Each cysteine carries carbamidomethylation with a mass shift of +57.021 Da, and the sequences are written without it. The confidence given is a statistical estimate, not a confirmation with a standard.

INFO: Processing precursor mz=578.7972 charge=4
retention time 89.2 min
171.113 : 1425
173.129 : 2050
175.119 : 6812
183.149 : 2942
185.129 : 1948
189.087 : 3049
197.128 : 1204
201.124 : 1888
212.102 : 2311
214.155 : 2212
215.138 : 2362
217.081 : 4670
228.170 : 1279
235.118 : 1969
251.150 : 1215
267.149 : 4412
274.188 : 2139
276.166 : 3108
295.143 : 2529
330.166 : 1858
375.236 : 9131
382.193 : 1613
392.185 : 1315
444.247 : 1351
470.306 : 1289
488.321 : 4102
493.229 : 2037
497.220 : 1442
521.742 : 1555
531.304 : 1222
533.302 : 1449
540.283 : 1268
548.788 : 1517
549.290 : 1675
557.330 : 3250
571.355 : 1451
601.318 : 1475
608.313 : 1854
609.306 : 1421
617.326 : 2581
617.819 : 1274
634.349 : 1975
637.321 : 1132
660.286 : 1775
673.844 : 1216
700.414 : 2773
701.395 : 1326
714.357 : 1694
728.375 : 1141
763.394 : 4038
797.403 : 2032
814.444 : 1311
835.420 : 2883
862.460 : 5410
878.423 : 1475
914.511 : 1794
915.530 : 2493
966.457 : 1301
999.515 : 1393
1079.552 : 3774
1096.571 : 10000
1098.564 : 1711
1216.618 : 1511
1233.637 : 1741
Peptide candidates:
#1 KVSELYDMIHPNANET(-h2o)LTVR	85%
#2 something else	15%
Mods: dehydration on T16
Chemical formula: C101H162N28O32S
Precursor error: -1.5 ppm
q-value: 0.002
Protein match: Antioxidant protein LsfA (Rmet_2654, Q1LJZ7)
Protein positions: 103-122
Protein's organism: Cupriavidus metallidurans
Observed mass: 2311.160 Da
Stretches of unproven order: K1-V2, S3-E4, Y6-D7, N14-E15
Fragment annotation:
mz,ion
175.119,y1
274.188,y2
375.236,y3
488.321,y4
571.355,y5
814.444,y7
999.515,y9
1096.571,y10
548.788,y10++
1233.637,y11
617.326,y11++
878.423,y15++
228.170,b2
444.247,b4
557.330,b5
835.420,b7
966.457,b8
1079.552,b9
540.283,b9++
1216.618,b10
714.357,b12++
470.306,y4-H2O
797.403,y7-NH3
608.313,y11-H2O++
173.129,int. TV-CO
189.087,int. SE-CO
197.128,int. T(-h2o)L
201.124,int. TV
212.102,int. PN
215.138,int. LT
217.081,int. SE
235.118,int. HP
251.150,int. IH
330.166,int. SEL
382.193,int. MIH
392.185,int. LYD
493.229,int. SELY
497.220,int. DMIH
549.290,y10++ 13C

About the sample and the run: The origin of the sample is Cupriavidus metallidurans CH34. Sample conditions: medium: Tris-buffered mineral salt medium with sodium gluconate. The sample was digested using trypsin. Mass spectrometer Orbitrap Exploris 480, fragmentation HCD.